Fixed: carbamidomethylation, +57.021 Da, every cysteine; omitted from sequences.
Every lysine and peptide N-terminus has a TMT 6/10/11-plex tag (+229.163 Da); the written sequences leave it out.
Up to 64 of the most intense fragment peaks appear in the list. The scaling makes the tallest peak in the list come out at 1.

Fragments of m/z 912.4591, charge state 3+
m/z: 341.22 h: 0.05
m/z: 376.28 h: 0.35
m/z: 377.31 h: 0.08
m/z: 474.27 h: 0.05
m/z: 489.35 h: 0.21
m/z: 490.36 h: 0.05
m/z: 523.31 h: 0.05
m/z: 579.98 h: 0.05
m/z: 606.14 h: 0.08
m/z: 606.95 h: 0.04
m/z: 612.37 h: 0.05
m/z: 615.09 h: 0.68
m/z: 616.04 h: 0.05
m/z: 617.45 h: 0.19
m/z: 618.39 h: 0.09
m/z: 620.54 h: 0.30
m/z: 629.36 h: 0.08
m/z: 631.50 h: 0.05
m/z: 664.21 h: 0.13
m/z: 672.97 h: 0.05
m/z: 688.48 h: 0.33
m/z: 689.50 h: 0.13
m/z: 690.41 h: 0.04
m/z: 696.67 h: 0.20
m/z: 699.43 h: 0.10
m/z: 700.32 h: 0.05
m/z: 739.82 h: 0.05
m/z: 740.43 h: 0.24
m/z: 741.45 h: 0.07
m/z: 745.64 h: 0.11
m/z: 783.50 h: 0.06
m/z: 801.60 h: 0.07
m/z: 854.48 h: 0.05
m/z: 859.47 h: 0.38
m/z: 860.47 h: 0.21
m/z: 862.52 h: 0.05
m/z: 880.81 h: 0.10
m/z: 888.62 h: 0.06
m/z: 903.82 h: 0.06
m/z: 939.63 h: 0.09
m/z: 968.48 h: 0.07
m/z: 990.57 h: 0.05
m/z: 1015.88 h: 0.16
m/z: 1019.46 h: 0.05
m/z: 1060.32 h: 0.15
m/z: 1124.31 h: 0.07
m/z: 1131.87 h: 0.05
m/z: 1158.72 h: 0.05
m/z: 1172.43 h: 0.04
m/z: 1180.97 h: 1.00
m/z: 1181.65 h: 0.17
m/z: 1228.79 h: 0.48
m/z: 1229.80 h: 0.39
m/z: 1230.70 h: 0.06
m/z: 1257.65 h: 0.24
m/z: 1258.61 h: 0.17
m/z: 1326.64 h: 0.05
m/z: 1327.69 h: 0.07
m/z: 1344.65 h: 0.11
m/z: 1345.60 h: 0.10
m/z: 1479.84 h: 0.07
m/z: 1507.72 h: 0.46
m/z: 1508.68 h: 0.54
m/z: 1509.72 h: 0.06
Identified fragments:
- 376.28: y1
- 377.31: y1 isotope
- 474.27: b2
- 489.35: y2
- 490.36: y2 isotope
- 615.09: y9++
- 617.45: y3
- 618.39: y3 isotope
- 672.97: b10++
- 688.48: y4
- 689.50: y4 isotope
- 696.67: y10++
- 699.43: b4
- 700.32: b4 isotope
- 745.64: b11-H2O++
- 783.50: y5-H2O
- 801.60: y5
- 859.47: b5
- 860.47: b5 isotope
- 888.62: y6
- 1060.32: b17++
- 1180.97: b19++
- 1228.79: y9
- 1229.80: y9 isotope
- 1257.65: b9
- 1258.61: b9 isotope
- 1326.64: b10-H2O
- 1327.69: b10-NH3
- 1344.65: b10
- 1345.60: b10 isotope
- 1507.72: b11
Candidate: EDPQCPDSVSYPQDSLAQIK - firm, 99%
PTMs: only the fixed ones; Formula: C112[13C]8H189N27[15N]2O41S; Intensity explained: 68%; Cleavages seen: 12 of 19; Organism: Homo sapiens

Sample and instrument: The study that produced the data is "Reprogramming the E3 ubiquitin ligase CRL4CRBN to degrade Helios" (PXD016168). The sample is from Homo sapiens. Sample details: run type: fraction series; strain: Jurkat; material: cells; health: T-cell acute lymphoblastic leukemia cell line; time: 4 hours; tmt channels: vehicle (DMSO) x3, ALV1 1 µM, ALV2 1 µM; fraction: 24. The peptides result from digestion with trypsin. Instrument and fragmentation method: Orbitrap Fusion Lumos, CID. MS2 resolution: low (0.5 m/z tolerance).